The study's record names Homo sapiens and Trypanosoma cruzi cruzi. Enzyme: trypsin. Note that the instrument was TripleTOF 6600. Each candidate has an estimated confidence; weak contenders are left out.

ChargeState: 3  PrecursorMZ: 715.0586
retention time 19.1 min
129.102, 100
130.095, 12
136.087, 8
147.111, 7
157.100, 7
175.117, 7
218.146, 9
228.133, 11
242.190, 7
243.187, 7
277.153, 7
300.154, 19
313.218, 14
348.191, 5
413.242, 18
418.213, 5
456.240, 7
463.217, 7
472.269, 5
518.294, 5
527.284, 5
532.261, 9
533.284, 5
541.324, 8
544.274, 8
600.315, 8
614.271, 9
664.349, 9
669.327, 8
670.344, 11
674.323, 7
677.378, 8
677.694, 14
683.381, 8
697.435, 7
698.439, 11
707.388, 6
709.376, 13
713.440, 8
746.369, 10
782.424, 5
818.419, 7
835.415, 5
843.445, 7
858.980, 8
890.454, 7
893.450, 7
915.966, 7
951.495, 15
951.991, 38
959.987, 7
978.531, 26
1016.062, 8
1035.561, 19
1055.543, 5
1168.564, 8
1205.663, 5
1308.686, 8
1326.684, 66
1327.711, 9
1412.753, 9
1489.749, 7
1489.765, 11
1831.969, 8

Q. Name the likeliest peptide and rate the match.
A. IKADIIYPGHGPVIHNAEAK 0.99

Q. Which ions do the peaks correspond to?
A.
y1-H2O: 129.10
y1: 147.11
y2: 218.15
b2: 242.19
internal ADI: 300.15
b3: 313.22
y5: 532.26
b5: 541.32
y6: 669.33
p-NH3 3+: 709.38
y7: 782.42
y17 2+: 915.97
y18 2+: 951.50
y9: 978.53
y10: 1035.56
y13-H2O: 1308.69
y13: 1326.68
y14: 1489.75

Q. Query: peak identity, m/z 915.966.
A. Peak at m/z 915.966, assigned y17 2+: the last 17 residues (DIIYPGHGPVIHNAEAK), charge 2+.